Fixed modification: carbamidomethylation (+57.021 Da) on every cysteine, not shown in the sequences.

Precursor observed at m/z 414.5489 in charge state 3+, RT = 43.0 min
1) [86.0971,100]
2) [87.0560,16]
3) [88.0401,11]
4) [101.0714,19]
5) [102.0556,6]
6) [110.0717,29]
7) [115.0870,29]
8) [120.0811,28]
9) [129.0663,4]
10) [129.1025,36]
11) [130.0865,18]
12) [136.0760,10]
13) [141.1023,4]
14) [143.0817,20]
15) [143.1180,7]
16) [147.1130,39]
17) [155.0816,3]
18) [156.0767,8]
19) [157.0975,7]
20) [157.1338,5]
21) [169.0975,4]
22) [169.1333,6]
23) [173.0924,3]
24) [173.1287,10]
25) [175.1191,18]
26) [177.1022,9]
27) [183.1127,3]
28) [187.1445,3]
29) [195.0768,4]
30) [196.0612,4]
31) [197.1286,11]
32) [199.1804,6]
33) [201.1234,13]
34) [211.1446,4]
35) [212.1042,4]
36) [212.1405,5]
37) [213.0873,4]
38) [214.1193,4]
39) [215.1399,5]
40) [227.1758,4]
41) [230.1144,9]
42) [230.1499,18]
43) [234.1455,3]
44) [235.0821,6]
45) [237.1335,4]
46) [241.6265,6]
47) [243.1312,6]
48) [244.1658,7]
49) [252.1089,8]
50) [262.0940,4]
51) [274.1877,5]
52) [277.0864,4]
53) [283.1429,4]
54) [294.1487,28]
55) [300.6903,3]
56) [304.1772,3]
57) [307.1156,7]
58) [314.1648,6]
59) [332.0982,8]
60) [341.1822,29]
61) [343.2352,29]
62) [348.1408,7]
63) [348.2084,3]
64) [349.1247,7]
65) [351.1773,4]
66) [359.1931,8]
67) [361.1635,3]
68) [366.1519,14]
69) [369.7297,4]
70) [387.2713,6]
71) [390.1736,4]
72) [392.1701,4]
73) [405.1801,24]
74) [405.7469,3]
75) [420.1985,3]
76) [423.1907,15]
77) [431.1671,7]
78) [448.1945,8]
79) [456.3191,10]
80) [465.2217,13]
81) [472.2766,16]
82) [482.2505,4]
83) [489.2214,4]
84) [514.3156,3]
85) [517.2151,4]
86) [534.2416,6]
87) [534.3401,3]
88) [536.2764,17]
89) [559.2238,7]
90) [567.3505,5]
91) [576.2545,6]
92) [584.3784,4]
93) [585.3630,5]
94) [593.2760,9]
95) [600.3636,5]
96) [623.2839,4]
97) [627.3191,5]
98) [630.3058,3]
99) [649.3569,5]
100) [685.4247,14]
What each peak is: 147.1130 (y1 +K), 294.1487 (y2 +M(ox)), 423.1907 (y3 +E), 536.2764 (y4 +L), 649.3569 (y5 +L), 366.1519 (b3 +NNH), 465.2217 (b4 +V), 593.2760 (b5 +Q), 129.1025 (y1-H2O), 130.0865 (y1-NH3), 230.1499 (y2-CH4SO), 359.1931 (y3-CH4SO), 405.1801 (y3-H2O), 472.2766 (y4-CH4SO), 585.3630 (y5-CH4SO), 348.1408 (b3-H2O), 349.1247 (b3-NH3), 448.1945 (b4-NH3), 576.2545 (b5-NH3), 87.0560 (a1), 351.1773 (internal-NHV), 86.0971 (L/I immonium), 101.0714 (Q immonium), 102.0556 (E immonium), 110.0717 (H immonium)
Matches:
* NNHVQLLEM(ox)K (95%)
PTMs: oxidation on M9
Calculated mass: 1240.6234 Da
Matched intensity: 47%
Source protein: V-type proton ATPase 116 kDa subunit a 3 (vha-6, G5EGP4)
Location: 120-129
Protein's organism: Caenorhabditis elegans

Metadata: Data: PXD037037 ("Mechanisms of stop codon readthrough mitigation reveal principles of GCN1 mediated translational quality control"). Organisms in this study: Caenorhabditis elegans and Homo sapiens. Proteins were cut into peptides with trypsin. The peptide ions were fragmented by HCD; the mass spectrometer was Q Exactive HF.